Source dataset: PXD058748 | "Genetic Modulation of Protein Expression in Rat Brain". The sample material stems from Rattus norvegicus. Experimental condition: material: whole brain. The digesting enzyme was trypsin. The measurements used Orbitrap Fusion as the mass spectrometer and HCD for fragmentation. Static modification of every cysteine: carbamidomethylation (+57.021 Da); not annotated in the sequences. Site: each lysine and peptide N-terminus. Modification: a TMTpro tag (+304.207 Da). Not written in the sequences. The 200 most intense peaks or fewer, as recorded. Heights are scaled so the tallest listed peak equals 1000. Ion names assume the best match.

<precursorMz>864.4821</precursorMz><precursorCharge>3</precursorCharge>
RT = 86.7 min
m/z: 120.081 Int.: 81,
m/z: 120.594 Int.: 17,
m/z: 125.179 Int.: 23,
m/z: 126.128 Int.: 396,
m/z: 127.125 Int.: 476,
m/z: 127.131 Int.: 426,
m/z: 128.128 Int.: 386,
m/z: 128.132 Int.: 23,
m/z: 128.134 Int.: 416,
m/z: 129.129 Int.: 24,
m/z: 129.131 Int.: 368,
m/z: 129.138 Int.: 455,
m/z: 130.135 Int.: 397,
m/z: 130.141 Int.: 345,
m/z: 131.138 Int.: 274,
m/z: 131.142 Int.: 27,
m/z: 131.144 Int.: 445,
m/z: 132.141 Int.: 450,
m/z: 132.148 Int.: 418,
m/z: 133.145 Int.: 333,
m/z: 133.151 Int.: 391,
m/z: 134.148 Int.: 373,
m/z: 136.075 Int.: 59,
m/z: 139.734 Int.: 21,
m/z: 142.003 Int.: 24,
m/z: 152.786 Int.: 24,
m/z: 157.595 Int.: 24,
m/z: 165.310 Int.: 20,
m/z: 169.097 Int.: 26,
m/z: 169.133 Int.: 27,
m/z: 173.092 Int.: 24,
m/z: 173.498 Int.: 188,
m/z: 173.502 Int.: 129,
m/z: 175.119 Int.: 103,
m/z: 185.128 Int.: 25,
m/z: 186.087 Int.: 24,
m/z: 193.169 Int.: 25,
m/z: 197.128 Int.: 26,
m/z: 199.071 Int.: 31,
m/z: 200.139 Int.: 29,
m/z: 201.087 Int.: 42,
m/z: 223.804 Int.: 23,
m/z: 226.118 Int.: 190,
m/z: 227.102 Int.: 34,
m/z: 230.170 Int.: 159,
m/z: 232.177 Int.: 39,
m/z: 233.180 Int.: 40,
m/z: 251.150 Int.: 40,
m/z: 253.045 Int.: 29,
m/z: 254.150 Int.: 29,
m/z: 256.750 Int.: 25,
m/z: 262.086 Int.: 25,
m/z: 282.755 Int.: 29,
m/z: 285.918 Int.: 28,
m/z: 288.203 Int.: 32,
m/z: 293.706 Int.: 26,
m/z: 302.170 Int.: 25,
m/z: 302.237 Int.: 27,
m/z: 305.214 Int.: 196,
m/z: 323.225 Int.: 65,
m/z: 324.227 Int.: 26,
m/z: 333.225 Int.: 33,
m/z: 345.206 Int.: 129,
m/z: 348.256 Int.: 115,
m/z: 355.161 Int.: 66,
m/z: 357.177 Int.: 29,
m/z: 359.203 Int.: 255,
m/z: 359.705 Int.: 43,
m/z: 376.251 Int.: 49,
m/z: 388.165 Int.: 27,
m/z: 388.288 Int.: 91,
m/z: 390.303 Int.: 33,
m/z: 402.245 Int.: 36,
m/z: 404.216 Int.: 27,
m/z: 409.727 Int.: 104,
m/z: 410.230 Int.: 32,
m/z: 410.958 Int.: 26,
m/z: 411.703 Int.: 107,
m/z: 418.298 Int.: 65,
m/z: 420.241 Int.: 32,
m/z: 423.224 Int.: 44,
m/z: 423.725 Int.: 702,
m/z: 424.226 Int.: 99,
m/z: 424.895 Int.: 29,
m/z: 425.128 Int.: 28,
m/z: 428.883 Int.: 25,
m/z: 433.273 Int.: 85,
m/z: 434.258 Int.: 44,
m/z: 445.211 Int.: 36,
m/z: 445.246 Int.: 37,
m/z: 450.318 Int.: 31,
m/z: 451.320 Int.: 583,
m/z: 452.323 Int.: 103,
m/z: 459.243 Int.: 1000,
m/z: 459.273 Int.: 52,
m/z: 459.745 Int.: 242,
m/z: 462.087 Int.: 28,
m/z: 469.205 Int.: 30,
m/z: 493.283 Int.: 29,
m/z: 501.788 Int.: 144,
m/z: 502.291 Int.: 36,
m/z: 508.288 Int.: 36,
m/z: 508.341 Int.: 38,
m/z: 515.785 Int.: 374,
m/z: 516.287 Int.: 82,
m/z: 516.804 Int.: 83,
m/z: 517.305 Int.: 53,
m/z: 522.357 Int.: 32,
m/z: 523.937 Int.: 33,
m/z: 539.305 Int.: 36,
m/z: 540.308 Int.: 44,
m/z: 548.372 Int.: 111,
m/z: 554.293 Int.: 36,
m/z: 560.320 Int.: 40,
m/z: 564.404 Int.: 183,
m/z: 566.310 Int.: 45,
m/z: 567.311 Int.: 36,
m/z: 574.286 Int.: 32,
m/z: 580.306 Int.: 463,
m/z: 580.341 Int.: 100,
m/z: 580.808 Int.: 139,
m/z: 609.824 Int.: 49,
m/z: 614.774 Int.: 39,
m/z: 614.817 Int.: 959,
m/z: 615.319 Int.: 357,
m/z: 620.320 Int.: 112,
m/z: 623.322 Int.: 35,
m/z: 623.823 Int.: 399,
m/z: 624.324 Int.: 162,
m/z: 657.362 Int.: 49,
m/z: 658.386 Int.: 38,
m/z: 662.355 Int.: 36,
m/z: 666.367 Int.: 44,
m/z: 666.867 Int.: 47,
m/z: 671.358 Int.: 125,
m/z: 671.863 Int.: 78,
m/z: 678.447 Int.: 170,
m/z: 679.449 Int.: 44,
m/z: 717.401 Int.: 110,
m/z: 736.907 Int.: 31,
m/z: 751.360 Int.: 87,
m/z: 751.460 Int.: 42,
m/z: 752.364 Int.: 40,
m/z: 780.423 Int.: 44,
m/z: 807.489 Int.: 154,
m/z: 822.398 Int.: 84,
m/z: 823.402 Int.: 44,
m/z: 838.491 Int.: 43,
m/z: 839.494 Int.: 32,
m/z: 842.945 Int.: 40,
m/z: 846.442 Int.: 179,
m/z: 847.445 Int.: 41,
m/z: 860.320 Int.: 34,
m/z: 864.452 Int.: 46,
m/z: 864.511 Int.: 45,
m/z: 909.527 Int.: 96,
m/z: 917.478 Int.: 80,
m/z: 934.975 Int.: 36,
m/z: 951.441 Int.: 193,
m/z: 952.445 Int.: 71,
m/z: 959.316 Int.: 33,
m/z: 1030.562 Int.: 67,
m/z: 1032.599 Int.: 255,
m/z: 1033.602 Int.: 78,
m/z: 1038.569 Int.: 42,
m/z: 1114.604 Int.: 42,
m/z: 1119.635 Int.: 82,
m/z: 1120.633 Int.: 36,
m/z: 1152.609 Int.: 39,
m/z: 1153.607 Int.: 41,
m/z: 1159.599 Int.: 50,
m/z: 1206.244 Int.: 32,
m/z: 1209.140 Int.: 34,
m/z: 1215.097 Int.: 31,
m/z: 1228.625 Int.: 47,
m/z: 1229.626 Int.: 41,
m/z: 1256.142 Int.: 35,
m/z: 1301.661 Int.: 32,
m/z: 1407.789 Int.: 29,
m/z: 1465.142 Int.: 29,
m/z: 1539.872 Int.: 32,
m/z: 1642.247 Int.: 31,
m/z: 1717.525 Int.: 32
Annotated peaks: F immonium at 120.081 | reporter ion at 126.128 | reporter ion at 127.125 | reporter ion at 127.131 | reporter ion at 128.128 | reporter ion at 128.132 | reporter ion at 128.134 | reporter ion at 129.129 | reporter ion at 129.131 | reporter ion at 129.138 | reporter ion at 130.135 | reporter ion at 130.141 | reporter ion at 131.138 | reporter ion at 131.142 | reporter ion at 131.144 | reporter ion at 132.141 | reporter ion at 132.148 | reporter ion at 133.145 | reporter ion at 133.151 | reporter ion at 134.148 | internal-EA-CO at 173.092 | internal-AL at 185.128 | internal-EA at 201.087 | internal-PQ at 226.118 | whole tag at 305.214 | internal-PQE at 355.161 | internal-ENL at 357.177 | b3++ at 359.203 | b3++ M+1 at 359.705 | b4++ at 423.725 | b4++ M+1 at 424.226 | b1+ at 433.273 | y1+ at 451.320 | y1+ M+1 at 452.323 | b5++ at 459.243 | y5-H2O++ at 459.273 | b5++ M+1 at 459.745 | internal-PQEN at 469.205 | y6-NH3++ at 508.288 | b6++ at 515.785 | b6++ M+1 at 516.287 | y6++ at 516.804 | y6++ M+1 at 517.305 | y7++ at 560.320 | y2+ at 564.404 | b7++ at 580.306 | b2+ at 580.341 | b7++ M+1 at 580.808 | b8-H2O++ at 614.817 | b8-H2O++ M+1 at 615.319 | b8++ at 623.823 | b8++ M+1 at 624.324 | b9-H2O++ at 671.358 | b9-H2O++ M+1 at 671.863 | y3+ at 678.447 | y3+ M+1 at 679.449 | b3+ at 717.401 | b10++ at 736.907 | b11++ at 780.423 | y4+ at 807.489 | b4+ at 846.442 | b4+ M+1 at 847.445 | b5+ at 917.478 | b6+ at 1030.562 | y6+ at 1032.599 | y6+ M+1 at 1033.602 | y7+ at 1119.635 | y7+ M+1 at 1120.633 | b7+ at 1159.599 | b8-H2O+ at 1228.625 | b8-H2O+ M+1 at 1229.626
Possible identities: {"QFHEALESILSPQENLK": "99%"}
Mods: only the fixed ones | Monoisotopic mass: 2590.4252 Da | Precursor mass error: -0.3 ppm | Intensity explained: 74% | Backbone bonds with an ion: 14 of 16 | Protein: Mitochondrial genome maintenance exonuclease 1 (Mgme1, A6K748) | Position in protein: 176-192 | Species: Rattus norvegicus | Order taken from the database: P12-Q13
Looks chimeric with: AEDMAELTCLNEASVLHNLR, charge 3, m/z 864.10; its peaks: y1+ at 175.119 | y2+ at 288.203 | y3+ at 402.245 | y4+ at 539.305 | b3+ at 620.320 | b4+ at 751.360 | y6+ at 751.460 | b5+ at 822.398 | y7+ at 838.491 | y8+ at 909.527 | b6+ at 951.441 | y9+ at 1038.569 | y10+ at 1152.609